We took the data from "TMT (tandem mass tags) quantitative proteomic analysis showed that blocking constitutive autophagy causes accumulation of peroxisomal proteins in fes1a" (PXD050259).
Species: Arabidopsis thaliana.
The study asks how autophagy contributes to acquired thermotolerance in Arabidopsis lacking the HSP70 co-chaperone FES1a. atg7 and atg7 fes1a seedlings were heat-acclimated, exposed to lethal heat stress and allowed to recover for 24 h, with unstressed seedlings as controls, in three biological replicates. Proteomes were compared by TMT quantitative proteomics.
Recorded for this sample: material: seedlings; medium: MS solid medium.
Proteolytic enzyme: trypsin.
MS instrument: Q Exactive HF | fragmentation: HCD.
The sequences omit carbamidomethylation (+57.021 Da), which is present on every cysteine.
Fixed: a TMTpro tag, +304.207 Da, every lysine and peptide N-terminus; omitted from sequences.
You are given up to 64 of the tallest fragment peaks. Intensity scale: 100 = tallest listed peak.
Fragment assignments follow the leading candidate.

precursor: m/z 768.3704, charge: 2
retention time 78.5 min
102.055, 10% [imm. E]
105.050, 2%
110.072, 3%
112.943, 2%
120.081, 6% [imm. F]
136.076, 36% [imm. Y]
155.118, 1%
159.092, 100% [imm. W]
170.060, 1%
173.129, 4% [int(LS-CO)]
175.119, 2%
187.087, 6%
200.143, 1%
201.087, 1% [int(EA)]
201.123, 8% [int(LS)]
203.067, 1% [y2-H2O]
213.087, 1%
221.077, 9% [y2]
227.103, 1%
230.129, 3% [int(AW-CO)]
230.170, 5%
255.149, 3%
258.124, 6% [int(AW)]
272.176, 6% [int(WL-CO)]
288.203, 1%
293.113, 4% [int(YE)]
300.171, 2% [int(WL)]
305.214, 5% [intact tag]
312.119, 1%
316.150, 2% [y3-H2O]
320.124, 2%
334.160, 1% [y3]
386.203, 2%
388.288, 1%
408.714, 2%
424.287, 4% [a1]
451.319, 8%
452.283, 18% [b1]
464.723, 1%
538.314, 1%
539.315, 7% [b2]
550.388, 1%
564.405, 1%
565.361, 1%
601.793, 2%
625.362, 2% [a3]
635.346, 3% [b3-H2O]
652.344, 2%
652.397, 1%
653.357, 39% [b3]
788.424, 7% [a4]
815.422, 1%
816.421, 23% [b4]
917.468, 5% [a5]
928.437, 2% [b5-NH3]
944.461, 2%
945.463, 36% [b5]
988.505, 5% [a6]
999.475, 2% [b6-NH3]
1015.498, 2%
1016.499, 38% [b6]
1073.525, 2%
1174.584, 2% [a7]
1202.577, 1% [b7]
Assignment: FSNYEAWLSD
Reliability: 0.99
Runners-up: none in contention
Explained intensity: 86%; Neutral mass: 1534.726 Da; Peptide ends: one end was not made by the enzyme